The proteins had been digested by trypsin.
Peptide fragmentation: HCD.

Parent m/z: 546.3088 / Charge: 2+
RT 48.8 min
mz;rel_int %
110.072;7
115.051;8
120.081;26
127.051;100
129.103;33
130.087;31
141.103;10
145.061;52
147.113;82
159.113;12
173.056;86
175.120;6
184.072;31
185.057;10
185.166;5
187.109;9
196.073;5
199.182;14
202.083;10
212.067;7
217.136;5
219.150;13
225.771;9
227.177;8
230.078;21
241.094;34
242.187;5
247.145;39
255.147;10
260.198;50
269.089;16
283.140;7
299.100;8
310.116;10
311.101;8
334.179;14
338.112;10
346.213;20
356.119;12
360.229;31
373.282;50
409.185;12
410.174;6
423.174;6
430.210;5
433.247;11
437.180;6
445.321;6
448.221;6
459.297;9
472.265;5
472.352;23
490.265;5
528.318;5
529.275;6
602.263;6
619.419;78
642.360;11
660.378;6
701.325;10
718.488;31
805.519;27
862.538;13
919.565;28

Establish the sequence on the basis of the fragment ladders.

The 2+ precursor ion, m/z 546.3088, has neutral mass 1090.603 Da.

The y ladder begins at 19.018 (water plus a proton) and is read from the C-terminus:
y1 147.113: +128.095 = K
y2 260.198: +113.085 = L/I
y3 373.282: +113.084 = L/I
y4 472.352: +99.070 = V
y5 619.419: +147.067 = F
y6 718.488: +99.069 = V
y7 805.519: +87.031 = S
y8 862.538: +57.019 = G
y9 919.565: +57.027 = G
Last y ion to whole peptide (MH+): 172.05 = a gap that fits D + G (order open)

Reading the b ions from the N-terminus, with a proton (1.007) as the start:
b2 173.056: +172.049 = a gap that fits D + G (order open)
b3 230.078: +57.022 = G

From these steps alone: {172.049}GGSVFVLLK. Any L could be I.

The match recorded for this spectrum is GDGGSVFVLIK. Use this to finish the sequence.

172.049 = GD (calculated 172.048)
Peptide mass: 1090.602 Da (calculated).

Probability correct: 0.99
Peaks accounted for:
  115.051 int. GG
  120.081 imm(F)
  129.103 y1-H2O
  130.087 y1-NH3
  145.061 a2
  147.113 y1
  159.113 int. SV-CO
  173.056 b2
  187.109 int. SV
  199.182 int. LI-CO
  202.083 a3
  212.067 b3-H2O
  219.150 int. VF-CO
  227.177 int. LI
  230.078 b3
  242.187 y2-H2O
  247.145 int. VF
  260.198 y2
  269.089 b4-H2O
  334.179 int. SVF
  346.213 int. VFV
  356.119 b5-H2O
  360.229 int. FVL
  373.282 y3
  433.247 int. SVFV
  459.297 int. VFVL
  472.352 y4
  602.263 b7-H2O
  619.419 y5
  701.325 b8-H2O
  718.488 y6
  805.519 y7
  862.538 y8
  919.565 y9